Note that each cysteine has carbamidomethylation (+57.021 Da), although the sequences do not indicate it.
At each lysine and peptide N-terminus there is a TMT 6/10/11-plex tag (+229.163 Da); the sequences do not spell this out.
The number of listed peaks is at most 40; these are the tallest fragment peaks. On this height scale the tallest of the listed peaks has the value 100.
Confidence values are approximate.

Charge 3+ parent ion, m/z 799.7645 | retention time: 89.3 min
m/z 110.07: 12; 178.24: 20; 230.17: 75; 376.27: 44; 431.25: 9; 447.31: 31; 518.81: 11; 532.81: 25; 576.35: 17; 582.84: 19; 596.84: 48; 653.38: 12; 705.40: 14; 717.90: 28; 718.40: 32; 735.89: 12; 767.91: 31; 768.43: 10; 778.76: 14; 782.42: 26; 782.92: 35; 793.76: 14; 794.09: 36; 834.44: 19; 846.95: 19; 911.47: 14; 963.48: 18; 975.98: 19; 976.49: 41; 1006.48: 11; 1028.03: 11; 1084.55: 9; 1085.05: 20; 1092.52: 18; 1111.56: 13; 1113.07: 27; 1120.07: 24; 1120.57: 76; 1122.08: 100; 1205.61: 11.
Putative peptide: NSFKEQLEEEEEAK
How sure: 99%
Mods: only the fixed ones; Monoisotopic mass: 2396.2680 Da; Bonds covered: 10 of 13; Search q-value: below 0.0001; Protein match: Myosin-9 (MYH9, A0ABI7YXZ1); Residues: 1360-1373; Organism: Felis catus; Residues the ladder does not order: N1-S2, F3-E5
Peaks accounted for:
* 230.17 = intact tag
* 376.27 = y1
* 431.25 = b2
* 447.31 = y2
* 532.81 = b5²⁺
* 576.35 = y3
* 596.84 = b6²⁺
* 653.38 = b7²⁺
* 705.40 = y4
* 717.90 = b8²⁺
* 718.40 = b8²⁺ M+1
* 782.42 = b9²⁺
* 782.92 = b9²⁺ M+1
* 793.76 = precursor-H2O³⁺
* 794.09 = precursor-NH3³⁺
* 834.44 = y5
* 846.95 = b10²⁺
* 911.47 = b11²⁺
* 963.48 = y6
* 975.98 = b12²⁺
* 976.49 = b12²⁺ M+1
* 1092.52 = y7
* 1205.61 = y8

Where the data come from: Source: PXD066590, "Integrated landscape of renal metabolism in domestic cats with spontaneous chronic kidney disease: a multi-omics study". Derived from Felis catus. The sample: material: kidney cortex. Cleaved with trypsin. Measurements were performed with Orbitrap Fusion Lumos as the instrument.